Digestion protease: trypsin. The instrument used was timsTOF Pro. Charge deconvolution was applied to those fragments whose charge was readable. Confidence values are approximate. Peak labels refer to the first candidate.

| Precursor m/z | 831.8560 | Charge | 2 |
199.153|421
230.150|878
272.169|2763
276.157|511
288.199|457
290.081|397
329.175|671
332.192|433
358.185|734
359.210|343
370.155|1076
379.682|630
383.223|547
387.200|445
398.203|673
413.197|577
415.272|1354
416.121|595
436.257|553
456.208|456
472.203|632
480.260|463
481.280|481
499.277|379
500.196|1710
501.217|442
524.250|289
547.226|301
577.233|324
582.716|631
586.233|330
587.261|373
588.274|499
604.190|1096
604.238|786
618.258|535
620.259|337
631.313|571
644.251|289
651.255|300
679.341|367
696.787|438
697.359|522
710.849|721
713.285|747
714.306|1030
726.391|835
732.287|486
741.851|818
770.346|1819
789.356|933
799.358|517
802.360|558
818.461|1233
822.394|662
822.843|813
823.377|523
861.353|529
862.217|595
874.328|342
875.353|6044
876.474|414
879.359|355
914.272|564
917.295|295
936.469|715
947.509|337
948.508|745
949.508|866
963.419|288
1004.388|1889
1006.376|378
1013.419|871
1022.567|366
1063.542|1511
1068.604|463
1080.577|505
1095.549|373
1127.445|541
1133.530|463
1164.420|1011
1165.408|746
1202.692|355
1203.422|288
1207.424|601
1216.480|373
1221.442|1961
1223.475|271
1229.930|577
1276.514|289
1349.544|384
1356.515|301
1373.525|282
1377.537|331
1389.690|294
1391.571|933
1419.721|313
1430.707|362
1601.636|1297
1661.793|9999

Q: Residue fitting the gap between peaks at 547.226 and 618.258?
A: With a residue mass of 71.037, alanine (A) matches the gap of 71.032.

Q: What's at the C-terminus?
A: R, arginine.

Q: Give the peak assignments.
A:
875.353 → y_7
272.169 → y_2
1221.442 → y_10
1004.388 → y_8
770.346 → b_8-H2O
1164.420 → y_9
1391.571 → y_12
822.843 → precursor-H2O++
582.716 → y_9++
618.258 → y_5
481.280 → b_6-H2O
387.200 → y_3
499.277 → b_6
547.226 → y_4
1276.514 → b_12
1203.422 → y_10-H2O
1373.525 → b_13-H2O

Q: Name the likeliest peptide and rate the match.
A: LASGLGC[Carbamidomethyl]EPC[Carbamidomethyl]AC[Carbamidomethyl]DPR, probability 99%